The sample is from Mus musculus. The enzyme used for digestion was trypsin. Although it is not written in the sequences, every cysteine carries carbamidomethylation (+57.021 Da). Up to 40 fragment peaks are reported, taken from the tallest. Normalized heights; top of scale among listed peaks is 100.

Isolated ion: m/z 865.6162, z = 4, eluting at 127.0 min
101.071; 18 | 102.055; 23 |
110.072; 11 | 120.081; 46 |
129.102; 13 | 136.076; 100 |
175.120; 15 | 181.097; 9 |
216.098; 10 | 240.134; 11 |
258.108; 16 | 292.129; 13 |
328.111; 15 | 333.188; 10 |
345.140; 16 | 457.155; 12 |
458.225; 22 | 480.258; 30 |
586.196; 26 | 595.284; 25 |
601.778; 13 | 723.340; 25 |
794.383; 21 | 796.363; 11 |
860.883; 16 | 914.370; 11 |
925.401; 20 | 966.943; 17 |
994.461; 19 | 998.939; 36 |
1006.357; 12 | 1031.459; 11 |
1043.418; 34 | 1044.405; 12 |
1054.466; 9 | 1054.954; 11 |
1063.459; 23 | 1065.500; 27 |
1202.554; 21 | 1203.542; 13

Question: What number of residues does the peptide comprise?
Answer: Peptide length = 30 residues.

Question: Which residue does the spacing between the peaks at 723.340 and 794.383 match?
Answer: Taking the difference yields 71.043, in agreement with alanine (A), residue mass 71.037.

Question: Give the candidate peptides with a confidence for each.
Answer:
- LSGAEPDDEEYQEFEEM(ox)LEHAEAAQDFASR [near certain]

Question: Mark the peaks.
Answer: 175.120 [y1 +R], 333.188 [y3 +AS], 480.258 [y4 +F], 595.284 [y5 +D], 723.340 [y6 +Q], 794.383 [y7 +A], 994.461 [y9 +EA], 1065.500 [y10 +A], 1202.554 [y11 +H], 601.778 [y11(2+)], 796.363 [y14(2+) +M(ox)LE], 860.883 [y15(2+) +E], 925.401 [y16(2+) +E], 998.939 [y17(2+) +F], 1063.459 [y18(2+) +E], 458.225 [b5], 914.370 [b9], 1043.418 [b10 +E], 966.943 [y17-64(2+)], 1031.459 [y18-64(2+)], 1054.466 [y18-18(2+)], 1054.954 [y18-17(2+)], 240.134 [b3-18], 216.098 [int(SGA)], 258.108 [int(QE)], 292.129 [int(YQ)], 328.111 [int(PDD)], 345.140 [int(SGAE)], 457.155 [int(EPDD)], 586.196 [int(PDDEE)], 101.071 [Q immonium], 102.055 [E immonium], 110.072 [H immonium], 120.081 [F immonium], 136.076 [Y immonium]

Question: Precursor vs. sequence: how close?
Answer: -0.3 ppm, based on a calculated m/z of 865.6165.

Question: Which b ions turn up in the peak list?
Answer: b5, b9 and b10.